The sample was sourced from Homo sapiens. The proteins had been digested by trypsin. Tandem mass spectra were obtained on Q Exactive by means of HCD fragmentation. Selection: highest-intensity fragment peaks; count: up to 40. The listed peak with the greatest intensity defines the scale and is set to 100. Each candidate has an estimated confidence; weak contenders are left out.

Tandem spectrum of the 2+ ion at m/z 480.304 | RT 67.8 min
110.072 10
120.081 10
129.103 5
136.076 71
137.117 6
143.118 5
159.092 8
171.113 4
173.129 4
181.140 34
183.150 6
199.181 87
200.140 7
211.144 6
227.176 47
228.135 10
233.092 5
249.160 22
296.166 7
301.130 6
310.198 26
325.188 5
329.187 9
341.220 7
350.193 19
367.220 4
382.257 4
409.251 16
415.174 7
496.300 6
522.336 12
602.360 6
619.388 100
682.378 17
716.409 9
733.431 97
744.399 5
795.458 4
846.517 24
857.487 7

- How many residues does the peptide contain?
  The peptide is 8 residues long.

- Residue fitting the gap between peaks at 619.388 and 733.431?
  With a residue mass of 114.043, asparagine (N) matches the gap of 114.043.

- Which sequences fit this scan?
  ILNPLLDR[Label:13C(6)]
Estimated probability: 0.99

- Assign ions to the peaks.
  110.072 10 ?
120.081 10 ?
129.103 5 ?
136.076 71 ?
137.117 6 ?
143.118 5 ?
159.092 8 ?
171.113 4 ?
173.129 4 ?
181.140 34 y1
183.150 6 internal PL-CO
199.181 87 a2
200.140 7 internal LN-CO
211.144 6 internal PL
227.176 47 b2
228.135 10 internal LN
233.092 5 ?
249.160 22 ?
296.166 7 y2
301.130 6 ?
310.198 26 y5^2+
325.188 5 internal LNP
329.187 9 ?
341.220 7 b3
350.193 19 ?
367.220 4 y6^2+
382.257 4 ?
409.251 16 y3
415.174 7 ?
496.300 6 ?
522.336 12 y4
602.360 6 y5-NH3
619.388 100 y5
682.378 17 ?
716.409 9 y6-NH3
733.431 97 y6
744.399 5 ?
795.458 4 ?
846.517 24 y7
857.487 7 ?

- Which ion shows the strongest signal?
  m/z: 619.388 | Ion: y5 | Description: the last 5 residues (PLLDR), charge 1+

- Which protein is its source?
  Plakophilin-3 (PKP3, Q9Y446), residues 656 to 663.

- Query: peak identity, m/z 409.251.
  For m/z 409.251, the assignment is y3: the last 3 residues (LDR), charge 1+.